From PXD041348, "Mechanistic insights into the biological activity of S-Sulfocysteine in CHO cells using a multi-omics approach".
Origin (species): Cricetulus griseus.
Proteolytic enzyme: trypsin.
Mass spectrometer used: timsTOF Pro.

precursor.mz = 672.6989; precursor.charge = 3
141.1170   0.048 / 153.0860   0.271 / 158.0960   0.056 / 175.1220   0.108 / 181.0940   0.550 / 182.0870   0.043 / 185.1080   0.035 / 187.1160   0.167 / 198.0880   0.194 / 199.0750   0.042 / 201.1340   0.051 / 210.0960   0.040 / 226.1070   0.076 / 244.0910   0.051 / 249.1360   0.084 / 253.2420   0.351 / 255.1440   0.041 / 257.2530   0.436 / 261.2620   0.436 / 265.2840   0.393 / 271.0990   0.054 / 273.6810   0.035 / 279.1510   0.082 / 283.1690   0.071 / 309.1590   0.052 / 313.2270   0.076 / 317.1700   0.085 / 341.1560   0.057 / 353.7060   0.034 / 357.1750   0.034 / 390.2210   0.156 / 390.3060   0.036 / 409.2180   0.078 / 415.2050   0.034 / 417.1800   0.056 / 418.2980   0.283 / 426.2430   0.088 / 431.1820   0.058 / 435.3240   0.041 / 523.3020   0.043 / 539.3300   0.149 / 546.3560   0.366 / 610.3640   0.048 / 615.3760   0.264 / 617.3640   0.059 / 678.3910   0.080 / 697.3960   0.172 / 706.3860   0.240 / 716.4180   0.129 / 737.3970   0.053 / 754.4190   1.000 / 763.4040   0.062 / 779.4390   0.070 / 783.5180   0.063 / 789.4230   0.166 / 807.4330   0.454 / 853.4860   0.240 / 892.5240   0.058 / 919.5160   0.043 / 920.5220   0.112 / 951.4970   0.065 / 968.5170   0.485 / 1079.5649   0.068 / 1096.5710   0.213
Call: [TMTpro]-IQC[Carbamidomethyl]TLQDVGSALAT[Dehydrated]PR, probable, 85%; another sequence or form, outside chance, 15%
Modified residues: a TMTpro tag on the N-terminus, carbamidomethylation on C3 and dehydration on T14
Formula: C80[13C]7H147N23[15N]2O27S
Intensity explained: 48%
Backbone bonds with an ion: 12 of 15
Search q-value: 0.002
Organism: Cricetulus griseus
Neutral mass: 2015.075 Da
Stretches of unproven order: A13-R16
What each peak is: 754.42 [y8], 968.52 [y10], 807.43 [b4], 546.36 [b2], 418.30 [b1], 706.39 [b3], 853.49 [y9], 1096.57 [y11], 697.40 [y7], 789.42 [b4-H2O], 539.33 [y5], 920.52 [b5], 426.24 [y4], 678.39 [a3], 409.22 [y4-NH3], 779.44 [a4], 951.50 [y10-NH3], 892.52 [a5], 737.40 [y8-NH3], 244.09 [int(QD)], 610.36 [y6], 255.14 [y2-NH3], 390.31 [a1], 357.18 [int(LQD)]